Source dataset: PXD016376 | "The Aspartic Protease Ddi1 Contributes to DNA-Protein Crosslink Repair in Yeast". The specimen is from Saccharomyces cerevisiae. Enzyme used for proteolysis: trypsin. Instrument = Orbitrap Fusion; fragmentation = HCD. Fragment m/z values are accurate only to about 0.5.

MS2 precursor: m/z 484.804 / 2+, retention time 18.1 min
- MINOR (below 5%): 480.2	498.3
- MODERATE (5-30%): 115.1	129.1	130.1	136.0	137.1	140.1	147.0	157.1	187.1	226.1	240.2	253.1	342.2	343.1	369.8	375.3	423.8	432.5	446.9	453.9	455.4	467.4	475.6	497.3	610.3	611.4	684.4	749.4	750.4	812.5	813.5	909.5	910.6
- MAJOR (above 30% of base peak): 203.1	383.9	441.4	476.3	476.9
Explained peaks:
203.1 → y2+
684.4 → y6+
812.5 → y7+
497.3 → b4+
610.3 → b5+
383.9 → b6++
342.2 → y3-NH3+
480.2 → b4-NH3+
749.4 → b6-NH3+
129.1 → a1+
475.6 → prec-H2O++
498.3 → b4+ M+1
611.4 → b5+ M+1
750.4 → b6-NH3+ M+1
813.5 → y7+ M+1
Peptide matches: {"RQVLIRPS": "tentative", "RQVLLRPS": "tentative"}
Leucine and isoleucine cannot be told apart here.
Precursor neutral mass: 967.593 Da